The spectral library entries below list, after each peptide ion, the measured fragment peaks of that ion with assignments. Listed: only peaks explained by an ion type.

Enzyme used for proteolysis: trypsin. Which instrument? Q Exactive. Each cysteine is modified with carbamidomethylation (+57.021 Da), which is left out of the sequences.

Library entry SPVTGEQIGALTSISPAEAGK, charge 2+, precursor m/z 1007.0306
185.129 -- 24.1 internal AL;
275.173 -- 11.2 y3;
284.162 -- 13.4 b3;
370.210 -- 6.9 internal QIGA;
385.211 -- 11.2 b4;
571.276 -- 12.5 b6;
572.308 -- 61.8 y6;
659.339 -- 54.8 y7;
681.328 -- 6.9 b7-H2O;
699.335 -- 35.7 b7;
812.422 -- 25.7 b8;
859.455 -- 21.1 y9;
940.480 -- 7.5 b10;
960.502 -- 28.4 y10;
1073.588 -- 25.7 y11;
1201.649 -- 100.0 y13;
1314.733 -- 28.6 y14;
1628.856 -- 22.6 y17
Estimated probability: 0.99

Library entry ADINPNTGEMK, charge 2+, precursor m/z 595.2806
84.082 -- 2.4 Imm-K-NH3;
86.097 -- 100.0 Imm-L/I;
88.040 -- 1.2 Imm-D;
129.103 -- 4.7 y1-H2O;
130.087 -- 1.3 y1-NH3;
147.114 -- 8.4 y1;
159.078 -- 5.3 a2;
187.072 -- 14.6 b2;
200.141 -- 5.0 internal IN-CO;
201.125 -- 7.6 internal DI-CO;
212.103 -- 5.0 internal NP;
228.136 -- 20.2 internal IN;
229.118 -- 3.9 internal DI;
272.162 -- 3.0 a3;
278.154 -- 8.2 y2;
282.146 -- 2.7 b3-H2O;
300.156 -- 10.7 b3;
343.163 -- 3.0 internal DIN;
388.686 -- 14.2 y7^2;
414.201 -- 4.0 b4;
445.708 -- 2.1 y8^2;
464.222 -- 4.9 y4;
499.218 -- 6.3 internal PNTGE;
565.270 -- 9.5 y5;
630.259 -- 4.0 internal PNTGEM;
662.288 -- 2.2 y6-NH3;
679.315 -- 7.8 y6;
758.354 -- 4.2 y7-H2O;
759.342 -- 3.2 y7-NH3;
776.365 -- 78.9 y7;
872.398 -- 1.2 y8-H2O;
873.390 -- 3.8 y8-NH3;
890.409 -- 21.5 y8;
1003.493 -- 3.8 y9
Estimated probability: 0.99

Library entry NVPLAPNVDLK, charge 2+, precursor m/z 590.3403
84.082 -- 10.2 Imm-K-NH3;
86.097 -- 31.1 Imm-L/I;
129.103 -- 15.4 y1-H2O;
130.087 -- 3.0 y1-NH3;
141.103 -- 11.6 internal AP-CO;
147.114 -- 13.4 y1;
169.098 -- 17.0 internal AP;
169.135 -- 2.9 internal VP-CO;
183.150 -- 41.4 internal PL-CO;
186.125 -- 100.0 a2;
197.129 -- 14.6 internal VP;
211.145 -- 37.0 internal PL;
212.104 -- 3.1 internal PN;
214.120 -- 19.5 b2;
260.198 -- 17.3 y2;
282.183 -- 22.2 internal PLA;
311.173 -- 8.5 b3;
426.201 -- 13.5 internal PNVD;
483.787 -- 38.4 y9^2;
685.391 -- 52.9 y6;
756.430 -- 51.6 y7;
869.517 -- 13.6 y8;
966.568 -- 54.0 y9
Estimated probability: 0.99

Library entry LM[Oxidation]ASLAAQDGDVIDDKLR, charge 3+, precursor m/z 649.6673
175.119 -- 77.3 y1;
254.153 -- 23.3 internal ASL-H2O;
261.127 -- 97.8 b2;
272.162 -- 68.8 internal ASL;
288.204 -- 19.5 y2;
401.188 -- 20.5 b4-H2O;
416.300 -- 40.9 y3;
531.324 -- 23.6 y4;
628.818 -- 34.2 y11-NH3^2;
629.322 -- 35.8 y5-NH3;
646.355 -- 93.0 y5;
708.366 -- 37.6 y13^2;
759.445 -- 100.0 y6;
843.948 -- 25.8 y16^2;
858.500 -- 29.4 y7;
973.521 -- 24.3 y8;
1030.562 -- 76.1 y9;
1145.595 -- 95.0 y10
Estimated probability: 0.99